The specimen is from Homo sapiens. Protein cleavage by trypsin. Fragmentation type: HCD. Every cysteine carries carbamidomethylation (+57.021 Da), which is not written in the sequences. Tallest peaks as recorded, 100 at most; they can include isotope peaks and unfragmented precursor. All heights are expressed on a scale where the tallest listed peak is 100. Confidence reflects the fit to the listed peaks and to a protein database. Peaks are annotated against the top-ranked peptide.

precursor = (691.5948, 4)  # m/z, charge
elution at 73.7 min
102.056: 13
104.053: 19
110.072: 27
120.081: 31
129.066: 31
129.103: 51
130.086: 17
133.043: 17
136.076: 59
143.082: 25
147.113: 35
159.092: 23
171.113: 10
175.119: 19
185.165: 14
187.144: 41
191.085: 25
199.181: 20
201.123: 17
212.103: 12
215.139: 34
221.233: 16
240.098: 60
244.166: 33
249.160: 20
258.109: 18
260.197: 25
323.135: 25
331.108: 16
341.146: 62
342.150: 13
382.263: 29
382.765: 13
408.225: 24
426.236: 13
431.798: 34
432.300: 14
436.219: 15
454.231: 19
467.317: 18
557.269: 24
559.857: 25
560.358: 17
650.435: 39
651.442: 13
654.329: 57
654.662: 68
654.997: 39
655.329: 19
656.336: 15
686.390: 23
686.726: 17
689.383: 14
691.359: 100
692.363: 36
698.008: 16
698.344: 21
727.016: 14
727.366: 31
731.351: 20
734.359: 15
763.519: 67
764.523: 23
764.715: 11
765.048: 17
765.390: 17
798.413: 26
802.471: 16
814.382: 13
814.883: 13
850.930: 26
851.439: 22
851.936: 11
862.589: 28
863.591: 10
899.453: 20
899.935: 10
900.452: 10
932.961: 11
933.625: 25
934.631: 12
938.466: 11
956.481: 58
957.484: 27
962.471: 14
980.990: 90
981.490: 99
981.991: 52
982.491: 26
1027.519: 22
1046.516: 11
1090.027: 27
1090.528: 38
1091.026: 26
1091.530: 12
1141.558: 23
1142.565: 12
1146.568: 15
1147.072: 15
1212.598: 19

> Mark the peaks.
[(102.056, "a(1)"), (104.053, "imm. M"), (110.072, "imm. H"), (129.103, "y(1)-H2O"), (130.086, "y(1)-NH3"), (133.043, "imm. C(cam)"), (136.076, "imm. Y"), (147.113, "y(1)"), (240.098, "b(2)-H2O"), (258.109, "b(2)"), (260.197, "y(2)"), (341.146, "b(3)-H2O"), (342.150, "b(3)-H2O isotope"), (454.231, "b(4)-H2O"), (654.329, "y(16)+++"), (654.662, "y(16)+++ isotope"), (654.997, "y(16)+++ 2nd isotope"), (655.329, "y(16)+++ 3rd isotope"), (698.008, "y(17)+++"), (698.344, "y(17)+++ isotope"), (727.016, "y(18)+++"), (764.715, "y(19)+++"), (765.048, "y(19)+++ isotope"), (850.930, "y(14)++"), (851.439, "y(14)++ isotope"), (851.936, "y(14)++ 2nd isotope"), (962.471, "y(8)"), (980.990, "y(16)++"), (981.490, "y(16)++ isotope"), (981.991, "y(16)++ 2nd isotope"), (982.491, "y(16)++ 3rd isotope"), (1046.516, "y(17)++"), (1090.027, "y(18)++"), (1090.528, "y(18)++ isotope"), (1091.026, "y(18)++ 2nd isotope"), (1091.530, "y(18)++ 3rd isotope"), (1146.568, "y(19)++"), (1147.072, "y(19)++ isotope")]

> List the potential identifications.
EQTLISMPYHVCTLKDTEEVELK
Probability: 99%

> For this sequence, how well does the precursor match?
The theoretical m/z is 691.5949, which gives an error of -0.2 ppm.

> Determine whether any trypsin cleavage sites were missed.
1 found, after K15.

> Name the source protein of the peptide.
Translocation protein SEC63 homolog (SEC63, Q9UGP8), residues 660 to 682.

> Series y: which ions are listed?
y1, y2, y8, y14, y16, y17, y18 and y19.